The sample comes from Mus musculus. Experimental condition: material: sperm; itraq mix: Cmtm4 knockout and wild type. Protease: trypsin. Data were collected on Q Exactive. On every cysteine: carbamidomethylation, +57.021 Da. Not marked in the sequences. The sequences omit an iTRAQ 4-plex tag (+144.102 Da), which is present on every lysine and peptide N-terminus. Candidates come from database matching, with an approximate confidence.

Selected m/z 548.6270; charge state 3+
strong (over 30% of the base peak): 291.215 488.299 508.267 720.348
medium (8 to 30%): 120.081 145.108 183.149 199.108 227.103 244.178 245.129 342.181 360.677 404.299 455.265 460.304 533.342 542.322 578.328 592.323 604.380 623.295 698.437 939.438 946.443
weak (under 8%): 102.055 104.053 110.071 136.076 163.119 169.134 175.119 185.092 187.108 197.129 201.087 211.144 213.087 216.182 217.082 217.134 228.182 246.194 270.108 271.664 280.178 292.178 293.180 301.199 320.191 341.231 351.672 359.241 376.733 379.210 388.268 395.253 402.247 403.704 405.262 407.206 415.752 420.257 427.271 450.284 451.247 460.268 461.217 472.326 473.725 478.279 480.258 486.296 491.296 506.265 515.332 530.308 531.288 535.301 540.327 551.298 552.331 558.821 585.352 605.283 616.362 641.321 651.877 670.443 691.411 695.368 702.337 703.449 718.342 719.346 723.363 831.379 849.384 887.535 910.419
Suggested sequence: VPFPIPEPDGCK - 99%
Mods: only the fixed ones
Molecular formula: C70[13C]6H118N16[15N]2O20S
Monoisotopic mass: 1642.8632 Da
Explained intensity: 67%
Bond coverage: 11 of 11
Protein: NPC intracellular cholesterol transporter 2 (Npc2, Q9Z0J0)
Species: Mus musculus
Precursor neutral mass: 1642.859 Da
Residues whose order the peaks leave open: none
Ions assigned:
291.22,y1 +K
451.25,y2 +C
508.27,y3 +G
623.30,y4 +D
720.35,y5 +P
360.68,y5++
849.38,y6 +E
946.44,y7 +P
473.73,y7++
244.18,b1 +V
341.23,b2 +P
488.30,b3 +F
585.35,b4 +P
698.44,b5 +I
605.28,y4-H2O
702.34,y5-H2O
351.67,y5-H2O++
831.38,y6-H2O
216.18,a1
460.30,a3
670.44,a5
183.15,PI-CO internal
185.09,PD-CO internal
199.11,PE-CO internal
211.14,PI internal
213.09,PD internal
217.13,PF-CO internal
227.10,PE internal
245.13,PF internal
270.11,PDG internal
342.18,PFP internal
455.27,PFPI internal
102.06,E immonium
120.08,F immonium
145.11,intact tag